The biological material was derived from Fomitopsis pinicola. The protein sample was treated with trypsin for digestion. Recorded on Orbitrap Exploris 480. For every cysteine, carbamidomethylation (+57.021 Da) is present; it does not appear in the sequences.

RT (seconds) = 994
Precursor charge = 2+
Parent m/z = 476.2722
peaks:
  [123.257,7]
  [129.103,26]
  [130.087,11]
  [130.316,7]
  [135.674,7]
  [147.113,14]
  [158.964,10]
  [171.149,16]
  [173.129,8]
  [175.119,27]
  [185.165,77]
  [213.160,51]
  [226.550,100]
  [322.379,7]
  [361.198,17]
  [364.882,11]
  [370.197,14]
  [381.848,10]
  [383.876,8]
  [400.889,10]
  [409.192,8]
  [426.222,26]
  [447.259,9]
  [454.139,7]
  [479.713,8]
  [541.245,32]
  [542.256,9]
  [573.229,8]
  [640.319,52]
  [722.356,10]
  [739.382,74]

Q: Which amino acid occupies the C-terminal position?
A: Arginine, R.

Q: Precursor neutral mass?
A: With 1.00728 as the proton mass, (m/z − 1.00728) × 2 = 950.530 Da.

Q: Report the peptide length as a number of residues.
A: 8 residues.

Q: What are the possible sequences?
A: LVVVDNHR
Certainty: very strong, 99%
Also possible: none

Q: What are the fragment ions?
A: y1+ = 175.119 | a2+ = 185.165 | b2+ = 213.160 | y6-H2O++ = 361.198 | y6++ = 370.197 | y3-NH3+ = 409.192 | y3+ = 426.222 | y4+ = 541.245 | y5+ = 640.319 | y6-NH3+ = 722.356 | y6+ = 739.382

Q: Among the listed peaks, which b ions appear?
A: b2.

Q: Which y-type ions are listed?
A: y1, y3, y4, y5 and y6.

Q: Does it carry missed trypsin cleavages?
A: None present.

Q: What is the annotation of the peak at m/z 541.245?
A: The signal at m/z 541.245 is annotated y4+: the last 4 residues (DNHR), charge 1+.